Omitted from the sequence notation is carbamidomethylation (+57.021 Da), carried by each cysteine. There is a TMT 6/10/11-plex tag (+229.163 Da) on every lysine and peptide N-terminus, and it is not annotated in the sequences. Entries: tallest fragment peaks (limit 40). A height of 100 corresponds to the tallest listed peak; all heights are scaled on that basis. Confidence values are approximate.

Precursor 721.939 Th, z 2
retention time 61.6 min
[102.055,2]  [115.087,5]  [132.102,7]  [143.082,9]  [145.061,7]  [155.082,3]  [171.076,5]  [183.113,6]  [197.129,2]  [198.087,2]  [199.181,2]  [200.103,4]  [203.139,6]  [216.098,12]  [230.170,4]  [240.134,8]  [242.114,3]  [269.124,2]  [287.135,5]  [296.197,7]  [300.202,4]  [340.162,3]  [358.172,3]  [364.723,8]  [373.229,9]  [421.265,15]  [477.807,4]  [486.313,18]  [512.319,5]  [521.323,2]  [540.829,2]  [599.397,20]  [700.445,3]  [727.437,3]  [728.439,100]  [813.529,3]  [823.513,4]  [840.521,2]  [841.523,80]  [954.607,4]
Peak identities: {"728.44": "b(4)", "841.52": "b(5)", "599.40": "b(3)", "486.31": "b(2)", "216.10": "int SGA", "143.08": "int AA", "373.23": "b(1)", "132.10": "y(1)", "145.06": "int SG", "203.14": "y(2)", "115.09": "int AA-28", "287.14": "int SGAA", "823.51": "b(5)-18", "200.10": "int GAA", "230.17": "whole tag", "954.61": "b(6)", "813.53": "a(5)", "700.45": "a(4)", "102.06": "imm. E", "198.09": "int SGA-18"}
Top candidate: E[+14.0157]LIEIISGAAAL (good)
Chemical formula: C63[13C]4H116N13[15N]O20
Monoisotopic mass: 1441.8595 Da
Bonds covered: 8 of 11
Precursor neutral mass: 1441.863 Da

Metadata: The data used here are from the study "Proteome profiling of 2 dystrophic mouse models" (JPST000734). Sample origin: Mus musculus. Proteins were digested with trypsin. Instrument: Q Exactive; fragmentation: HCD.